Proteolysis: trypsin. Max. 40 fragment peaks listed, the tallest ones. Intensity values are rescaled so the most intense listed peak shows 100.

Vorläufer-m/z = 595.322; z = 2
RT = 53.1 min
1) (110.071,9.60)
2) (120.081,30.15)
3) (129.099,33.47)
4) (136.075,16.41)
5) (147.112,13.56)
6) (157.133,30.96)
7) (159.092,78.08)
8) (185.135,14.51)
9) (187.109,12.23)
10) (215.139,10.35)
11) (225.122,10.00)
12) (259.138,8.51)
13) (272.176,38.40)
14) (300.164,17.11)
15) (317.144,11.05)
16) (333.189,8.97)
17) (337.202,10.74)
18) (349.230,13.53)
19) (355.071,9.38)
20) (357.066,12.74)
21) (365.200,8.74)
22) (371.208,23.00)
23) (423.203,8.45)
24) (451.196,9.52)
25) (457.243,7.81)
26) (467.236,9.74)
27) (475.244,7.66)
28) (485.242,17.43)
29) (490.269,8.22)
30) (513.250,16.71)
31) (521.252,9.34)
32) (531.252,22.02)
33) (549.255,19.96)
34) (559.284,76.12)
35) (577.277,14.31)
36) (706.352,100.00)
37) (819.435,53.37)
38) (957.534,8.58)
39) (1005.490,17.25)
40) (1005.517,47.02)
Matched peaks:
y(3) +GTR	333.189
y(5) +PE	559.284
y(6) +F	706.352
y(7) +I	819.435
y(8) +W	1005.517
b(3) +ALW	371.208
y(2)-NH3	259.138
a(2)	157.133
Imm-F	120.081
Imm-W	159.092
Candidates, best first:
1) ALWIFPEGTR	toss-up, 50%
2) AIWIFPEGTR	toss-up, 50%